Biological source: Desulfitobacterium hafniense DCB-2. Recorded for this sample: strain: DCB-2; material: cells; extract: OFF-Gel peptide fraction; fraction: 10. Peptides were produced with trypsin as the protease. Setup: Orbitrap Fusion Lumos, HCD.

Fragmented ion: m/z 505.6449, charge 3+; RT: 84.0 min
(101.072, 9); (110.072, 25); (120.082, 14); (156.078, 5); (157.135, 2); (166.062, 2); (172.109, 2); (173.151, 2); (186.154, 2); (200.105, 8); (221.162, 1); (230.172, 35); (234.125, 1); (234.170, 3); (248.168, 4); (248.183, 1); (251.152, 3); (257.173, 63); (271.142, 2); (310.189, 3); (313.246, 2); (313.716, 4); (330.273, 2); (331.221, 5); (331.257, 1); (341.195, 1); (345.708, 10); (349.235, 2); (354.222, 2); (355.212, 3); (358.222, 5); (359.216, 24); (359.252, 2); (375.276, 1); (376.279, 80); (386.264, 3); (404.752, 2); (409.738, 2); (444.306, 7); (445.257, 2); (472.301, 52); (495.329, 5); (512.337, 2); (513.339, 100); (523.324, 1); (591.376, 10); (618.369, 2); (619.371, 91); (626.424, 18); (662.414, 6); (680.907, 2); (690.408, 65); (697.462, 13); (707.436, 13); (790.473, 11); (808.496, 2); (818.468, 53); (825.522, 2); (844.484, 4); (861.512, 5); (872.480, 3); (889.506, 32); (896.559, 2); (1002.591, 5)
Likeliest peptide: (+229.16)-ELFAQAIHK(+229.16) - 99%
Mods: a TMT 6/10/11-plex tag on the N-terminus and a TMT 6/10/11-plex tag on K9
Formula: C65[13C]8H117N15[15N]2O17
Cleavages seen: 8 of 8
Taxon: Desulfitobacterium hafniense
Ion assignments:
  376.279 y1
  513.339 y2
  257.173 y2++
  626.424 y3
  313.716 y3++
  697.462 y4
  349.235 y4++
  825.522 y5
  896.559 y6
  359.216 b1
  472.301 b2
  619.371 b3
  690.408 b4
  818.468 b5
  889.506 b6
  1002.591 b7
  359.252 y1-NH3
  495.329 y2-H2O
  808.496 y5-NH3
  404.752 y5-NH3++
  872.480 b6-NH3
  331.221 a1
  444.306 a2
  591.376 a3
  662.414 a4
  790.473 a5
  861.512 a6
  172.109 internal-AQ-CO
  200.105 internal-AQ
  251.152 internal-IH
  271.142 internal-AQA
  101.072 imm Q
  110.072 imm H
  120.082 imm F
  230.172 tag ion